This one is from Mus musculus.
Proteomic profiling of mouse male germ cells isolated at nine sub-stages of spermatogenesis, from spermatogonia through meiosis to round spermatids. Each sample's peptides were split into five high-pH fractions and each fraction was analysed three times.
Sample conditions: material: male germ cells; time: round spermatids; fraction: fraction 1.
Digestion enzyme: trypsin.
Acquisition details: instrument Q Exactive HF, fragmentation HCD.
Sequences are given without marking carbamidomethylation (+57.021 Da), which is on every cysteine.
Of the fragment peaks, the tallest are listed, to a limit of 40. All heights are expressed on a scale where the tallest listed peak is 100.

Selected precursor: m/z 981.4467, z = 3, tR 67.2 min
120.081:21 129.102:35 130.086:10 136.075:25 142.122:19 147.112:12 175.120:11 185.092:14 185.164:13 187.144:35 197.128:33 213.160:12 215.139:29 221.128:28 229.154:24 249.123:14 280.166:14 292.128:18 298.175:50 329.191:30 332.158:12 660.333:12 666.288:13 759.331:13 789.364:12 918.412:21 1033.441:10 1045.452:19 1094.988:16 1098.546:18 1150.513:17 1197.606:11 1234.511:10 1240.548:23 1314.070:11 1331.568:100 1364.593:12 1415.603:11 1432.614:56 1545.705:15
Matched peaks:
120.08	Imm-F
136.08	Imm-Y
175.12	y1
185.09	internal-PS
187.14	a2
197.13	b2-H2O
215.14	b2
221.13	internal-TF-CO
249.12	internal-TF
292.13	internal-YQ
298.18	b3-H2O
329.19	y3
660.33	y6
666.29	y12 2+
789.36	y7
918.41	y8
1033.44	y9
1045.45	y18 2+
1094.99	y19 2+
1150.51	y20-NH3 2+
1234.51	y11
1240.55	y21 2+
1314.07	y22 2+
1331.57	y12
1364.59	y23 2+
1415.60	y13-NH3
1432.61	y13
1545.71	y14
Leading candidate: ITTFYQVYEDHITPSNDEETTEGPR - 99%
Elemental formula: C128H188N32O48; Monoisotopic mass: 2941.3254 Da; Bond coverage: 15 of 24; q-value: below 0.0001; From protein: Sperm-associated antigen 17 (Spag17, Q5S003); Species: Mus musculus; Order not fixed by the main ion series: I1-T2, Y5-Q6, Y8-H11, S15-N16, T20-E22, G23-P24